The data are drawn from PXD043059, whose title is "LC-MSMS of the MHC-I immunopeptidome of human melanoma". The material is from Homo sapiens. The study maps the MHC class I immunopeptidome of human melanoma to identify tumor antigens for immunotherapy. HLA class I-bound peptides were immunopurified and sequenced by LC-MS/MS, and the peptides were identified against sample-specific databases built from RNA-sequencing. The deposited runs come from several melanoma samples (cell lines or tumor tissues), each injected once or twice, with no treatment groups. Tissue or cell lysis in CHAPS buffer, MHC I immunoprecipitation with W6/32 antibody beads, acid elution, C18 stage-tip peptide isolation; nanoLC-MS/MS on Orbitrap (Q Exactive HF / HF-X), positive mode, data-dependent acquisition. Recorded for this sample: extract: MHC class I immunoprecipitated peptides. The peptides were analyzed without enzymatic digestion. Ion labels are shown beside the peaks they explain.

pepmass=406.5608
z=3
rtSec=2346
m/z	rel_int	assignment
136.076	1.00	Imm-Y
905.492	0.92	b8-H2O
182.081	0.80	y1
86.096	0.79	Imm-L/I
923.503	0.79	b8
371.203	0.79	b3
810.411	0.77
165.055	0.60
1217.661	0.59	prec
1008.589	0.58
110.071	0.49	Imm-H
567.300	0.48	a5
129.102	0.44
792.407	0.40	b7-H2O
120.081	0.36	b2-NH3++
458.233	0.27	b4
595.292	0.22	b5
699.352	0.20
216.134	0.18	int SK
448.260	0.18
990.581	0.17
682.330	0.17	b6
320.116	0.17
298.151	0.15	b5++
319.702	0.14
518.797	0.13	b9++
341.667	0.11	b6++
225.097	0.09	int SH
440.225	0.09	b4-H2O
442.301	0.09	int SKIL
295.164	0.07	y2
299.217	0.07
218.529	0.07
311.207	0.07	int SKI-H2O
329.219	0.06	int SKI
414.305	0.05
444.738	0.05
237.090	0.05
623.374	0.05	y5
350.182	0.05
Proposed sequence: RVDSHSKILY
ID confidence: 99%
Other contenders: none in contention
Modifications: none
Chemical formula: C54H88N16O16
Calculated mass: 1216.6564 Da
Error: +3.4 ppm
Explained intensity: 72%
Bond coverage: 6 of 9
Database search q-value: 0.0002
From protein: COP9 signalosome complex subunit 1 (GPS1, Q13098)
Protein's organism: Homo sapiens